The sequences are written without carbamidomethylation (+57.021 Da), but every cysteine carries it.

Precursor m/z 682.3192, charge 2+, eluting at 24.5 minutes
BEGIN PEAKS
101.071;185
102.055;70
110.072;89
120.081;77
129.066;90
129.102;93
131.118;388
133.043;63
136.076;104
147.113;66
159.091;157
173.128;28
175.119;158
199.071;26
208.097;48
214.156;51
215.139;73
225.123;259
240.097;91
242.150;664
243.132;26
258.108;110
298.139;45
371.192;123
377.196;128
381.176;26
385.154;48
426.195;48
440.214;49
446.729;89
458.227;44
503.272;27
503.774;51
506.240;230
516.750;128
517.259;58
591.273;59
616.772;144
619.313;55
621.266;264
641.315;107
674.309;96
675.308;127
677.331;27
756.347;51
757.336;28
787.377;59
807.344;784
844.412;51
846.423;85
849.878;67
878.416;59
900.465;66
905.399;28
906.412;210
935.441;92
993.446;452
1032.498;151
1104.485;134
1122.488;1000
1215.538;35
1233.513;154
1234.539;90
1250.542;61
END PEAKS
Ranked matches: {"IQESVWDEAMR": "99%"}
Elemental formula: C58H90N16O20S
Calculated mass: 1362.6238 Da
From protein: Aldehyde dehydrogenase family 16 member A1 (ALDH16A1, Q8IZ83)
Protein positions: 311-321
Protein's organism: Homo sapiens
Stretches of unproven order: A9-M10
Fragment matches:
- immonium Q, 101.07
- immonium E, 102.06
- immonium W, 159.09
- y1, 175.12
- a2, 214.16
- b2-NH3, 225.12
- internal-QE-H2O, 240.10
- b2, 242.15
- internal-QE, 258.11
- b3, 371.19
- y3, 377.20
- b4-H2O, 440.21
- b4, 458.23
- y4, 506.24
- y10-H2O++, 616.77
- y5, 621.27
- y6, 807.34
- y7, 906.41
- y8, 993.45
- y9-H2O, 1104.49
- y9, 1122.49
- y10-NH3, 1233.51
- y10, 1250.54

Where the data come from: The material is from Homo sapiens. Sample details: run type: fraction series; strain: Hep3B; material: cells; health: hepatocellular carcinoma; method: Q Exactive, data-dependent LC-MS/MS; fraction: fraction 24. MS/MS fragmentation: HCD.